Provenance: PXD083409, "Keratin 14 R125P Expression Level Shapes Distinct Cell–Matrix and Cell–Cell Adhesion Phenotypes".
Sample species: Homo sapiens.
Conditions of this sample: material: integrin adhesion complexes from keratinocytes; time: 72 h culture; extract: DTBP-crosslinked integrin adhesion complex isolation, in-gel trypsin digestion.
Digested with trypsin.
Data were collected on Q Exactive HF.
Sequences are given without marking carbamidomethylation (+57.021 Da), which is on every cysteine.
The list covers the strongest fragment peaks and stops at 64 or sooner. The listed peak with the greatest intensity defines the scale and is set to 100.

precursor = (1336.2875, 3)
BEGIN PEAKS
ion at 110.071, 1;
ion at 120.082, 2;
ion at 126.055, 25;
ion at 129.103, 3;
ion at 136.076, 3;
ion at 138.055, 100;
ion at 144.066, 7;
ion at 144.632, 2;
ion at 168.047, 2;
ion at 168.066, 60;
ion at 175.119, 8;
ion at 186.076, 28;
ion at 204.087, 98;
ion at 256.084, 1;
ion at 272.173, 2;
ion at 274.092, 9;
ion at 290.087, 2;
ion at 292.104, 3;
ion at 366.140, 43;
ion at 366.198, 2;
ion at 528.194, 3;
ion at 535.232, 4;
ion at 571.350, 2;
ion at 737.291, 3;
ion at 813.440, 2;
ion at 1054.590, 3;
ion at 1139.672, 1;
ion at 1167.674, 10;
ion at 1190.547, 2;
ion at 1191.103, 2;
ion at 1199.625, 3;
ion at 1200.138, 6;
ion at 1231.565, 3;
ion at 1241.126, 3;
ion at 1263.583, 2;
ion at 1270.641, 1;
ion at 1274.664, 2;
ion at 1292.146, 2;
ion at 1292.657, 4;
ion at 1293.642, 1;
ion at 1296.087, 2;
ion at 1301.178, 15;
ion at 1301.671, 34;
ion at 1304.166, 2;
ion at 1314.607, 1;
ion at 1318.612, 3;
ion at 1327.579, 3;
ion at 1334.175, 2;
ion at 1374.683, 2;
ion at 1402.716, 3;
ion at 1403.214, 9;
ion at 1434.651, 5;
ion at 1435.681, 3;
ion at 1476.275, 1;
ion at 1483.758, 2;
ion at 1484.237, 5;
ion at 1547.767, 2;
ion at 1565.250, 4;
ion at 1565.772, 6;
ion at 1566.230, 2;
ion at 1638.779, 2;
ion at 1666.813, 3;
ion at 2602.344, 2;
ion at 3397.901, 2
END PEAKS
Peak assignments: {"138.055": "oxonium HexNAc fragment", "144.066": "oxonium HexNAc fragment", "168.066": "oxonium HexNAc-2H2O", "175.119": "y(1)", "186.076": "oxonium HexNAc-H2O", "204.087": "oxonium HexNAc", "366.140": "oxonium HexHexNAc", "528.194": "oxonium Hex2HexNAc", "535.232": "y(4)", "571.350": "b(5)", "737.291": "y(6)", "813.440": "b(7)", "1054.590": "b(9)", "1139.672": "a(10)", "1167.674": "b(10)", "1199.625": "Y0++", "1231.565": "y(11)", "1301.178": "Y1++", "1301.671": "Y1++ isotope", "1402.716": "Y2++", "1403.214": "Y2++ isotope", "1483.758": "Y3++"}
Assignment: KIESINQQLLPLGNISDNMDR plus an N-glycan near 1607 Da; its composition is open, taking the precursor as the M+2 isotope peak
How sure: 90%
Observed mass: 4005.841 Da